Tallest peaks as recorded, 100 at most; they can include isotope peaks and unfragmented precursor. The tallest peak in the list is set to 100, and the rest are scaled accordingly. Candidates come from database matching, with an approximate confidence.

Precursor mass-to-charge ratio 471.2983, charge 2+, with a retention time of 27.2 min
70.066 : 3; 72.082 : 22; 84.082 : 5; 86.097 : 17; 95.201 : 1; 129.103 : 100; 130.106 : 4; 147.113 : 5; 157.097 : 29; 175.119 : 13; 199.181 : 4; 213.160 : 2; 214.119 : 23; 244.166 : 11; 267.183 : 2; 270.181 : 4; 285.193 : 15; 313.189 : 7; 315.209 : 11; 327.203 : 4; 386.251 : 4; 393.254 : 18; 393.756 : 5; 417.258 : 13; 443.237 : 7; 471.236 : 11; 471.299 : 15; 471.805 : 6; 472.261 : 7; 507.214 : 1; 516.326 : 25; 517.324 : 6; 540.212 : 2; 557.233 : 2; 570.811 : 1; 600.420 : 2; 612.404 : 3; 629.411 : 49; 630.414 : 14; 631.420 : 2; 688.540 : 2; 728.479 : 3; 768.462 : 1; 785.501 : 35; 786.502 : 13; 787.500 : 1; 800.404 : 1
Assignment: GVGVLVNKR
P(correct): 99%
Theoretical neutral mass: 940.5818 Da | Cleavages seen: 6 of 8 | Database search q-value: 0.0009 | Species: Plasmodium falciparum | Residues the ladder does not order: G1-V2, N7-K8
Peak annotations: y1 at 175.12, y3 at 417.26, y4 at 516.33, y5 at 629.41, y5 2+ at 315.21, y6 at 728.48, y7 at 785.50, y7 2+ at 393.25, b2 at 157.10, b3 at 214.12, b4 at 313.19, a2 at 129.10, a4 at 285.19, parent 2+ at 471.30, internal-VL at 213.16, internal-GVL at 270.18, internal-LVN at 327.20, imm. V at 72.08, imm. K-NH3 at 84.08, imm. L/I at 86.10, a2 isotope at 130.11, y7 2+ isotope at 393.76, y4 isotope at 517.32, y5 isotope at 630.41, y5 2nd isotope at 631.42, y7 isotope at 786.50, y7 2nd isotope at 787.50

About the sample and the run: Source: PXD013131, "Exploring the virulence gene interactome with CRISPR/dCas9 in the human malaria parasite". The sample analysed here came from Plasmodium falciparum 3D7. Experimental condition: strain: 3D7. The protease used was trypsin. Precursors were fragmented using HCD; instrument: Q Exactive HF-X.